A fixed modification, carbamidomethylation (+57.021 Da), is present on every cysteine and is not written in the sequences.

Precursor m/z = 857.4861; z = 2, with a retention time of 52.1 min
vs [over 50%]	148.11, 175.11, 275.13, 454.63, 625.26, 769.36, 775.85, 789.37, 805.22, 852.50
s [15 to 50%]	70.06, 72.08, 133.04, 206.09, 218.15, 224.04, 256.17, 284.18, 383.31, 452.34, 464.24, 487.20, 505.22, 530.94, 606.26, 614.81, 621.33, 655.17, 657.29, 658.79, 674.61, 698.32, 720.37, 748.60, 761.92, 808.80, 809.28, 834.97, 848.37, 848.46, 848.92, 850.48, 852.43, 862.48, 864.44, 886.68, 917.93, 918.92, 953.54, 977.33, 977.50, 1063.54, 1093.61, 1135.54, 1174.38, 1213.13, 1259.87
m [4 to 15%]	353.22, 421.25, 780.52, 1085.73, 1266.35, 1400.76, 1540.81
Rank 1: VLTRPVADQLPSVYR (high, 90%)
Monoisotopic mass: 1712.9574 Da | Matched intensity: 13% | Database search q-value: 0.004 | Protein match: Prohibitin (L484_010535, W9R5K3) | Location: 104-118 | Neutral mass: 1712.958 Da
Fragment assignments: 70.06 P immonium | 72.08 V immonium | 621.33 y5 | 761.92 b14-NH3++ | 848.46 prec-H2O++ | 852.50 b8 | 862.48 y7 | 977.50 y8 | 1400.76 y12

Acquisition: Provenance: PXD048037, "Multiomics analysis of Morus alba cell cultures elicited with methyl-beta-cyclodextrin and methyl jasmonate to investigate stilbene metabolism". Source organism: Morus alba. Experimental condition: material: suspension culture cells; extract: total protein, phenol extraction, tryptic digest; time: 72 h. Digested with trypsin. Instrument = 6550 iFunnel Q-TOF LC/MS; fragmentation = CID.